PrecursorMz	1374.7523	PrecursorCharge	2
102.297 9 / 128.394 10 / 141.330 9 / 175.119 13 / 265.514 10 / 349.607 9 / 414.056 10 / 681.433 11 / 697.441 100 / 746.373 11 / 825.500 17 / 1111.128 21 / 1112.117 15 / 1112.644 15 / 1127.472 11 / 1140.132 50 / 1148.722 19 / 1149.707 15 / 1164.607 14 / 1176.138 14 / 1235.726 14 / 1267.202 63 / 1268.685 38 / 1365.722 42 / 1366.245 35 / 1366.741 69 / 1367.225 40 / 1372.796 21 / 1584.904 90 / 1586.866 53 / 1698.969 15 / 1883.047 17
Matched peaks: 175.119 -> y(1) | 697.441 -> y(7) | 825.500 -> y(8) | 1111.128 -> y(21) 2+ | 1148.722 -> y(11) | 1164.607 -> b(12) | 1235.726 -> y(12) | 1267.202 -> y(25) 2+ | 1365.722 -> parent-H2O 2+ | 1366.245 -> parent-NH3 2+ | 1366.741 -> parent-NH3 2+ isotope | 1372.796 -> y(13) | 1584.904 -> y(15) | 1883.047 -> y(18)
ID: SQPSAGPQLNALPDHSPLLQPGLAALR
Conf.: 90%
Theoretical neutral mass: 2747.4719 Da; Error: +6.6 ppm; Cleavages seen: 10 of 26; Order taken from the database: S1-Q2, P3-G6, P7-L9, N10-L12, P13-D14, P17-L19, P21-L26

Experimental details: The sample was taken from Homo sapiens. Conditions of this sample: method: Q Exactive, LC-MS/MS. The sample was digested using trypsin. How were the ions fragmented? By HCD.